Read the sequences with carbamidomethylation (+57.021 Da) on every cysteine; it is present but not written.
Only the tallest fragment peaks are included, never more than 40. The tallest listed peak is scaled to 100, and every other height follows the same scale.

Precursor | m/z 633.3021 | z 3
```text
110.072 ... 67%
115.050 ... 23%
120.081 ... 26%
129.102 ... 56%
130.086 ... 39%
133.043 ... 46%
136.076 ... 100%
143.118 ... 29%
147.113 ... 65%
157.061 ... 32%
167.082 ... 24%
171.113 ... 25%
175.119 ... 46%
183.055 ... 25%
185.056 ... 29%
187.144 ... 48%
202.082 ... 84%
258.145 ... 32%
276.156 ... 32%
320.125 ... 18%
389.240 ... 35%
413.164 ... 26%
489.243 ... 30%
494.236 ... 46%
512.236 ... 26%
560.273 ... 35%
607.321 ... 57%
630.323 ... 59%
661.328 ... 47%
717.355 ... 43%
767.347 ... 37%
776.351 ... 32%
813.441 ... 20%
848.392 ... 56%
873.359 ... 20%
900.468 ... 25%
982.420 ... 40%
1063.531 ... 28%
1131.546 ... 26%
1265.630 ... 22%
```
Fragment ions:
* 175.119 = y1 +R
* 630.323 = y5
* 717.355 = y6 +S
* 848.392 = y7 +M
* 1131.546 = y10 +PSV
* 494.236 = b4
* 607.321 = b5 +L
* 767.347 = b6 +C
* 110.072 = imm. H
* 133.043 = imm. C(cam)
Leading candidate: HELNLCPSVMSPETQR [0.90]
Modified residues: only the fixed ones
Precursor mass error: +1.2 ppm
Explained intensity: 31%
Bond coverage: 7 of 15
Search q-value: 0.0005
Residues whose order the peaks leave open: H1-N4, P7-V9, P12-Q15

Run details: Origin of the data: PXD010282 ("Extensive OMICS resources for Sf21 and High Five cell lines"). Species listed for the study: Spodoptera frugiperda and Trichoplusia ni. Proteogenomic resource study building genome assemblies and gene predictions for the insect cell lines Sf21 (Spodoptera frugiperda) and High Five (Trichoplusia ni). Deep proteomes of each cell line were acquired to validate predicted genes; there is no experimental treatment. Experimental condition: strain: Sf21; material: cells; extract: tryptic peptides, high pH reversed-phase prefractionated; method: MaxQuant Andromeda peak list, HCD FTMS. The proteins underwent trypsin digestion. Where isotope peaks gave a fragment's charge, it was converted to its singly charged m/z.